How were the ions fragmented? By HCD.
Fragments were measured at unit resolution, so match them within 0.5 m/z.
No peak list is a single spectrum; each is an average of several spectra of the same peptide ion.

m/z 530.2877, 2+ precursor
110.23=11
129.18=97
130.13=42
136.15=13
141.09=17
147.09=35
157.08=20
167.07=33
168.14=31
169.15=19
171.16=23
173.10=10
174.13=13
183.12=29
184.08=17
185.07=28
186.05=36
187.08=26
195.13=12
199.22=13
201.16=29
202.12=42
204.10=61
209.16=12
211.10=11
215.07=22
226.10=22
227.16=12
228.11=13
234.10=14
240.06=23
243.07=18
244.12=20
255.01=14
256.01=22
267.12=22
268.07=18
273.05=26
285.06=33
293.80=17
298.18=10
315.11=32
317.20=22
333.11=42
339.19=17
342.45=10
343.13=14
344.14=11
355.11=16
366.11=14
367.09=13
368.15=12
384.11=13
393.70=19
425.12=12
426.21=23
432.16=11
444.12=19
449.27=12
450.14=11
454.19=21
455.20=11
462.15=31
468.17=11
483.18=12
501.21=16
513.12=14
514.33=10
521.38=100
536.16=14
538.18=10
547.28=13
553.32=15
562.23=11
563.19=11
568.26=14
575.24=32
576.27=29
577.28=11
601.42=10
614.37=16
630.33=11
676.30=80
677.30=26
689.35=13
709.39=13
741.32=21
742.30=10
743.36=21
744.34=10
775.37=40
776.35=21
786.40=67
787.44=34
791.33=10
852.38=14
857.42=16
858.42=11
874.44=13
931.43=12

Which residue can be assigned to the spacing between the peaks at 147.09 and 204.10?
A residue mass of 57.02, that of glycine (G), matches the observed gap of 57.01.

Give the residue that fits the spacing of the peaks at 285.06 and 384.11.
The gap comes to 99.05. The residue that fits is valine (V), residue mass 99.07.

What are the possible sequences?
QGVVTLEEGK
Conf.: 0.99

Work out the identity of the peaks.
147.09: y1
204.10: y2
333.11: y3
462.15: y4
575.24: y5
676.30: y6
775.37: y7
874.44: y8
931.43: y9
186.05: b2
285.06: b3
384.11: b4
444.12: y4-H2O
857.42: y8-NH3
267.12: b3-H2O
366.11: b4-H2O
468.17: b5-NH3
709.39: b7-H2O
521.38: precursor-H2O 2+
677.30: y6 13C
776.35: y7 13C

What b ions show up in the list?
b2, b3 and b4.